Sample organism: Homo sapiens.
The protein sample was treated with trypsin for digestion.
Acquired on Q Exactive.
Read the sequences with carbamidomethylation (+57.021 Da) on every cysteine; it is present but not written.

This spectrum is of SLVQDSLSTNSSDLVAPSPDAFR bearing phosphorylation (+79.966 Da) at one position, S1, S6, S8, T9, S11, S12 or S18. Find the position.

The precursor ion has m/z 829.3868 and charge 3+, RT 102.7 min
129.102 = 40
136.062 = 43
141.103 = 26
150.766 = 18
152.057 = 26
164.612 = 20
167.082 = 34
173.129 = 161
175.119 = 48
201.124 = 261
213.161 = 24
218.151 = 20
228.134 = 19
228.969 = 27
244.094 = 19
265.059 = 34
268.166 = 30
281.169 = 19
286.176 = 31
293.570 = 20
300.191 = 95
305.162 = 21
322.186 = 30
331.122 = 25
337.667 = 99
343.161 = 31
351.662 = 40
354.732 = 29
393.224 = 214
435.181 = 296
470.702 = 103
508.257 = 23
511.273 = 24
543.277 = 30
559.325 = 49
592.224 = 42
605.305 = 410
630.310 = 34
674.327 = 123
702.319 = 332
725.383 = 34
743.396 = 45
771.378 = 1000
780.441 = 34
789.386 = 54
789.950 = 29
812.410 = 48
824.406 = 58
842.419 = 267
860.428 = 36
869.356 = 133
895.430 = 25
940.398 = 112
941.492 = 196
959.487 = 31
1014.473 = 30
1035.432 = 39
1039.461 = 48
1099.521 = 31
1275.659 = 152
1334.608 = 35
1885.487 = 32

The site is S18, that is, SLVQDSLSTNSSDLVAPS[+79.9663]PDAFR. The site that agrees with y7^2+ at 435.181, y7 at 869.356 and y8 at 940.398 is S18 and not S12. Judged by y7^2+ at 435.181, y7 at 869.356 and y8 at 940.398, the fit is to S18 and not to S11. The ion evidence from y7^2+ at 435.181, y7 at 869.356 and y8 at 940.398 matches a modified S18 and not a modification on T9.

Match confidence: confident
Fragment assignments: a2 173.129 | y1 175.119 | b2 201.124 | int LV 213.161 | int VQ 228.134 | int QD 244.094 | int PS[+79.9663] 265.059 | int VAP 268.166 | b3 300.191 | y2-NH3 305.162 | y2 322.186 | int QDS 331.122 | y6-H3PO4^2+ 337.667 | int VQD 343.161 | y3 393.224 | y7^2+ 435.181 | y8^2+ 470.702 | y4 508.257 | b5 543.277 | y5 605.305 | b6 630.310 | y6-H3PO4 674.327 | b7-H2O 725.383 | b7 743.396 | y7-H3PO4 771.378 | b8-H2O 812.410 | y8-H3PO4 842.419 | y7 869.356 | y8 940.398 | y9-H3PO4 941.492 | y9 1039.461 | b13 1334.608